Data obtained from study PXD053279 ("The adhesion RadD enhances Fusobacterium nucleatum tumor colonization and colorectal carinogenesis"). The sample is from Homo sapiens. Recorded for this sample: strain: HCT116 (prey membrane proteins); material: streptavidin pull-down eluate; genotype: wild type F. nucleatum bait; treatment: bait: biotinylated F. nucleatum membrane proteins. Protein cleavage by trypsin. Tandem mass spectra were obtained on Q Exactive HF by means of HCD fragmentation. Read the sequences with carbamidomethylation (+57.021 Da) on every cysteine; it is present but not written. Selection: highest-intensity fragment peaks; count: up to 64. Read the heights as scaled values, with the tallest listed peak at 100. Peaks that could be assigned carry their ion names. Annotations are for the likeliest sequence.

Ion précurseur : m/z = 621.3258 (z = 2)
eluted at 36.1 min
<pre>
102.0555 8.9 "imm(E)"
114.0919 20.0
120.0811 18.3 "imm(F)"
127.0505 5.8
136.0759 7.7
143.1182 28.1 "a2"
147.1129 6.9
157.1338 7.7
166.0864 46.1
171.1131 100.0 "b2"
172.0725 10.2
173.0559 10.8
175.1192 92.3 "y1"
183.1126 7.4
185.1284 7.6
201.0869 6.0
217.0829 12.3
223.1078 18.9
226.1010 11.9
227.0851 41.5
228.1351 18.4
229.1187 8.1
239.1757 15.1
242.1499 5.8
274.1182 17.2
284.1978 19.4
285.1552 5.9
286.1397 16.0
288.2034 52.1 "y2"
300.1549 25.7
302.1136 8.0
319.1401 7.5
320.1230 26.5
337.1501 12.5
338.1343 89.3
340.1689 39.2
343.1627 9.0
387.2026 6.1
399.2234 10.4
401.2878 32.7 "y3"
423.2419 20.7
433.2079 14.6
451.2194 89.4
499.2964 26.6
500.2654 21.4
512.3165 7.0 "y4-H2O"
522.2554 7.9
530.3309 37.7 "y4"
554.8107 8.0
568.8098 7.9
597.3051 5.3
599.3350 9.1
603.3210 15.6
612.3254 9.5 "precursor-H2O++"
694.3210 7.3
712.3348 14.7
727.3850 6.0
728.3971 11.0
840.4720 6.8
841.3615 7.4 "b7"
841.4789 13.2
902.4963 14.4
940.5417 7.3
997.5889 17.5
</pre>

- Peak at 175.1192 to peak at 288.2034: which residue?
  Delta = 113.0842; match: leucine or isoleucine (L/I) (residue mass 113.0841).

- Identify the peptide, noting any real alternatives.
  IGPHCFELLR
Estimated confidence: 0.98
Competing matches: none in contention
Apparently also in the isolation window: VAEVLQVPPMR (2+), giving b3 300.15, b4 399.22, y4 500.27, y5 599.34, y7 840.47